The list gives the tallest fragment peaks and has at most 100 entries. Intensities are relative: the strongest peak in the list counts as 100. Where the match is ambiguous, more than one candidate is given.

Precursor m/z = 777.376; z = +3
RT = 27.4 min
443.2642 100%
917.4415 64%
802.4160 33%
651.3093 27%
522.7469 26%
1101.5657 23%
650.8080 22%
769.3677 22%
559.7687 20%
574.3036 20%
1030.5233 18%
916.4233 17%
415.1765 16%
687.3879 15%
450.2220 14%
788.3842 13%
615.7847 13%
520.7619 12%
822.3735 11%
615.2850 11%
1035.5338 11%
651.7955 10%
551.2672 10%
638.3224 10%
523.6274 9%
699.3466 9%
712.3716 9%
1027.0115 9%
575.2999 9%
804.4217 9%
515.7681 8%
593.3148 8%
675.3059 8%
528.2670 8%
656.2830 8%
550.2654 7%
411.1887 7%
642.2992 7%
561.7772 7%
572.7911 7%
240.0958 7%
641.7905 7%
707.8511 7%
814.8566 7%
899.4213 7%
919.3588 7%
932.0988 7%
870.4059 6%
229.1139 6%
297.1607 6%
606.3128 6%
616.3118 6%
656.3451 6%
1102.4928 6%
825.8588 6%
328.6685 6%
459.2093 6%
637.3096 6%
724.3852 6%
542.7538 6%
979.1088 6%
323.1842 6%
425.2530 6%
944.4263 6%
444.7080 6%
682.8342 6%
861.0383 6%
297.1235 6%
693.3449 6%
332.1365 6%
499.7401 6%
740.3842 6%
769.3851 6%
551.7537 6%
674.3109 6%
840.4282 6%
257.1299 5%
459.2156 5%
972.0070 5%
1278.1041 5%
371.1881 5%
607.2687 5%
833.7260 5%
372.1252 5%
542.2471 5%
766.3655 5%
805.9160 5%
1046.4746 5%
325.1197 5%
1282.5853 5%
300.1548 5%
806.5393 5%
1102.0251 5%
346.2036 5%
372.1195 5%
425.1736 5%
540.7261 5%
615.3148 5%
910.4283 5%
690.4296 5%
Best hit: EMEQRLEQGQAIDDLMPAQK
P(correct): 0.99
Calculated mass: 2329.1042 Da | Intensity explained: 55% | Cleavages seen: 11 of 19 | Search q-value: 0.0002 | Species: Mus musculus
Assignments: 300.1548 [internal AID], 372.1252 [b(3)-H2O+], 425.2530 [y(4)-H2O+], 443.2642 [y(4)+], 450.2220 [y(8)-H2O++], 515.7681 [y(9)++], 522.7469 [b(8)++], 542.2471 [b(9)-H2O++], 542.7538 [b(9)-H2O++ 13C], 574.3036 [y(5)+], 606.3128 [y(11)-H2O++], 615.2850 [b(10)++], 615.3148 [y(11)++], 615.7847 [b(10)++ 13C], 641.7905 [b(11)-H2O++], 650.8080 [b(11)++], 651.3093 [b(11)++ 13C], 656.2830 [b(5)-H2O+], 687.3879 [y(6)+], 699.3466 [y(13)-NH3++], 707.8511 [y(13)++], 769.3677 [b(6)-H2O+], 802.4160 [y(7)+], 822.3735 [b(14)++], 870.4059 [b(15)-NH3++], 899.4213 [y(8)-H2O+], 916.4233 [b(7)+], 917.4415 [y(8)+], 944.4263 [b(16)++], 1027.0115 [y(18)-NH3++], 1030.5233 [y(9)+], 1035.5338 [y(18)++], 1101.5657 [y(10)+], 1282.5853 [b(11)-H2O+]

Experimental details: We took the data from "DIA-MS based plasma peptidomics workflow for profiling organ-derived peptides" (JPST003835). Species of origin: Mus musculus. The sample: material: cerebellum; extract: endogenous peptide extract. The workflow contained no protease digestion step. Run on timsTOF HT.